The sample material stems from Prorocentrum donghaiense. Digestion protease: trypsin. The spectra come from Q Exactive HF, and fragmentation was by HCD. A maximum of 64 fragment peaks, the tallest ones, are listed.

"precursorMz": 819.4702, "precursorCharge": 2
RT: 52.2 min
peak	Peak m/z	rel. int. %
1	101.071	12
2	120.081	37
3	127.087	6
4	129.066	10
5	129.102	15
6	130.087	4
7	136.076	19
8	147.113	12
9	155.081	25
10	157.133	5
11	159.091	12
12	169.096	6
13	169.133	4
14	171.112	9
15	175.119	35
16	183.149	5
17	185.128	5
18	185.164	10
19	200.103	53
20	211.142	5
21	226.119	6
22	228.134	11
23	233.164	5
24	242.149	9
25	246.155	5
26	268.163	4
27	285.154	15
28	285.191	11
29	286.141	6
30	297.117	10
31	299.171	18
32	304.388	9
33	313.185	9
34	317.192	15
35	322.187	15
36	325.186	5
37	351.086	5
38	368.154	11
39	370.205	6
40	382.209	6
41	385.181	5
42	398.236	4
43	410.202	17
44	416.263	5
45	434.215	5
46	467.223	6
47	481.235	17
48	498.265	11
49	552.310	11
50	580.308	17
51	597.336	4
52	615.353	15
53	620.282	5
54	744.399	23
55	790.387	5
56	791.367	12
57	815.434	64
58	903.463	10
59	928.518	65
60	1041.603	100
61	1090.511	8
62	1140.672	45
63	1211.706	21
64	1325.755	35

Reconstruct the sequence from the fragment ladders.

The precursor has m/z 819.4702 and charge 2+, which gives a neutral mass of 1636.926 Da.

y series, read from the C-terminus, beginning at water plus a proton (19.018):
y1 175.119: +156.101 = R
y2 246.155: +71.036 = A
y3 317.192: +71.037 = A
y4 416.263: +99.071 = V
y6 615.353: +199.090 = a mass that would fit A + Q
y7 744.399: +129.046 = E
y8 815.434: +71.035 = A
y9 928.518: +113.084 = L/I
y10 1041.603: +113.085 = L/I
y11 1140.672: +99.069 = V
y12 1211.706: +71.034 = A
y13 1325.755: +114.049 = N
Last y -> MH+ (whole peptide): 312.18 = residues not identified by this step

We read the b series from the N-terminus, starting from a proton (1.007):
b? 129.066: +128.059 = a mass that would fit Q, or A + G
b? 200.103: +71.037 = A
b? 313.185: +113.082 = L/I
b? 498.265: +185.080 = a mass that would fit A + N, or G + Q
b? 597.336: +99.071 = V

Together the steps give <128.059>ALNAVLLAE<199.090>VAAR, with each open stretch written as its mass. L is written for L/I.

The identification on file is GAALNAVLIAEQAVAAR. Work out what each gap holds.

GA accounts for the 128.059 gap (calc. 128.059).
QA accounts for the 199.090 gap (calc. 199.096).
Its calculated mass is 1636.926 Da, and the precursor gives 1636.926.

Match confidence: 99%
Assigned peaks: 1041.603: y10; 928.518: y9; 815.434: y8; 200.103: b3; 1140.672: y11; 1325.755: y13; 175.119: y1; 744.399: y7; 1211.706: y12; 299.171: internal ALN; 481.235: b6-NH3; 410.202: b5-NH3; 580.308: b7-NH3; 285.154: internal NAV; 615.353: y6; 317.192: y3; 101.071: a2; 285.191: a4; 498.265: b6; 228.134: internal LN; 129.066: b2; 313.185: b4; 242.149: internal AVA; 171.112: internal AV; 370.205: internal AALN; 157.133: internal AL-CO; 246.155: y2; 185.128: internal AL; 416.263: y4; 398.236: internal LNAV; 597.336: b7